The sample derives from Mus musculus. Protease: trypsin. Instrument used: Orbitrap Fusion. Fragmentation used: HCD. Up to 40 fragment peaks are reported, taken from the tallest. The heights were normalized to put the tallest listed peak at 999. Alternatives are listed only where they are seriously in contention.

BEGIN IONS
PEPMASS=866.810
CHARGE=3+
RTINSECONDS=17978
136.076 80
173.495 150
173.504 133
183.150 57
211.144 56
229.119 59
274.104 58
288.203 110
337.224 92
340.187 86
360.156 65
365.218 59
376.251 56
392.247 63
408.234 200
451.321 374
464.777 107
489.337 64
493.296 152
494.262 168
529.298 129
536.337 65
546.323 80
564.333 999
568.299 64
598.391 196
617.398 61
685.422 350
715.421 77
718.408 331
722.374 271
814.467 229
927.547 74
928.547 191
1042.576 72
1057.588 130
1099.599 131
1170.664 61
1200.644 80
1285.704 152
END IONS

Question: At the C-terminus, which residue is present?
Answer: K, that is, lysine.

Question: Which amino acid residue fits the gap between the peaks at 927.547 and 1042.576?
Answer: The match is aspartate (D): gap 115.029, residue mass 115.027.

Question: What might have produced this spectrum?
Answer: [TMTpro]-STAPGPLELDLTGDLESFK[TMTpro]
Match probability: 0.99

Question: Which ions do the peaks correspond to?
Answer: 451.321 y1 | 598.391 y2 | 685.422 y3 | 814.467 y4 | 927.547 y5 | 1042.576 y6 | 1099.599 y7 | 1200.644 y8 | 392.247 b1 | 493.296 b2 | 564.333 b3 | 718.408 b5 | 928.547 b7 | 1057.588 b8 | 1170.664 b9 | 1285.704 b10 | 546.323 b3-H2O | 536.337 a3 | 183.150 int PL-CO | 211.144 int PL | 229.119 int LD | 274.104 int TGD | 340.187 int PLE | 365.218 int PGPL | 494.262 int PGPLE | 568.299 int PLELD

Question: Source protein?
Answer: Rho GDP-dissociation inhibitor 1 (Arhgdia, Q99PT1), residues 80 to 98.

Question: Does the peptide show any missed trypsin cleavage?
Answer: The peptide contains none.